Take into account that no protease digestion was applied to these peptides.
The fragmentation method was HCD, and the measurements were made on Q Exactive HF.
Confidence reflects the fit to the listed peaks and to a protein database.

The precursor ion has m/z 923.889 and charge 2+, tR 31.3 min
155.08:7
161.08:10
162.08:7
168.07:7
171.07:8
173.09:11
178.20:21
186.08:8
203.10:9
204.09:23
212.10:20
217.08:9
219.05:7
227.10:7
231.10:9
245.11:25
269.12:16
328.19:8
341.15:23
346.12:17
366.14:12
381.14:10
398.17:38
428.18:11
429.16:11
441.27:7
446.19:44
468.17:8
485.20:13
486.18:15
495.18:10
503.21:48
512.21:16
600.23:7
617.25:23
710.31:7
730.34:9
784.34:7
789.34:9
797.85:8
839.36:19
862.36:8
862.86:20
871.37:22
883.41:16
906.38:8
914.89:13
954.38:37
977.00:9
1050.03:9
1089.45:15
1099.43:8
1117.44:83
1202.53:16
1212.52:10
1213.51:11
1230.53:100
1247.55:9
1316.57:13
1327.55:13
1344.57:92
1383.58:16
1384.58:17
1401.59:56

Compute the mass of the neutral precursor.
1845.763 Da, where the mass equals 2 times (m/z − 1.00728).

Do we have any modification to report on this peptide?
No, none.

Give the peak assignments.
y4 446.19, y5 503.21, y6 617.25, y7 730.34, b2 231.10, b3 346.12, b6 710.31, b7 839.36, b8 954.38, b9 1117.44, b10 1230.53, b11 1344.57, b12 1401.59, b15++ 871.37, y2-H2O 217.08, y4-H2O 428.18, y4-NH3 429.16, y5-H2O 485.20, y5-NH3 486.18, y6-NH3 600.23, b9-H2O 1099.43, b10-H2O 1212.52, b10-NH3 1213.51, b11-NH3 1327.55, b12-H2O 1383.58, b12-NH3 1384.58, b14-H2O++ 797.85, b15-H2O++ 862.36, b15-NH3++ 862.86, a2 203.10, a9 1089.45, a10 1202.53, a11 1316.57, precursor-H2O++ 914.89, internal-GP 155.08, internal-PN 212.10, internal-NGP 269.12, internal-PNE 341.15, internal-GPNE 398.17

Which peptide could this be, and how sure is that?
TEDINHEDYLNGPNES (99%)